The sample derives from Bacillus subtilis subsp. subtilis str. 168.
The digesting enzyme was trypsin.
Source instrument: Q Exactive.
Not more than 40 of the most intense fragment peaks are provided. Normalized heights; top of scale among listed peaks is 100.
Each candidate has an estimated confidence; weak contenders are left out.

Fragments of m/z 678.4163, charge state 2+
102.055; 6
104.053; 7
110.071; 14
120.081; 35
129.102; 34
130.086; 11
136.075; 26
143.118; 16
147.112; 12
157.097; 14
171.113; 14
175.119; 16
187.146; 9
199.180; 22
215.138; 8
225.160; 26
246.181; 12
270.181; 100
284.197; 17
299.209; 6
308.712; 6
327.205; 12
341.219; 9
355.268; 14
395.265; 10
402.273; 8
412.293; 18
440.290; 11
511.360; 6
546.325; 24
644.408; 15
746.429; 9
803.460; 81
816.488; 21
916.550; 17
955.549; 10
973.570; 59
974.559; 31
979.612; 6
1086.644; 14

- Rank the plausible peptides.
  VGLLGLGTVGSGVVK
Match confidence: very strong, 99%
Close rivals: n/a

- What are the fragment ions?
  129.102 a2+; 130.086 y1-NH3+; 143.118 GL-CO internal; 147.112 y1+; 157.097 b2+; 171.113 GL internal; 246.181 y2+; 270.181 b3+; 284.197 GLL internal; 341.219 GLLG internal; 402.273 y4+; 412.293 a5+; 440.290 b5+; 546.325 y6+; 746.429 y8+; 803.460 y9+; 916.550 y10+; 955.549 y11-H2O+; 973.570 y11+; 1086.644 y12+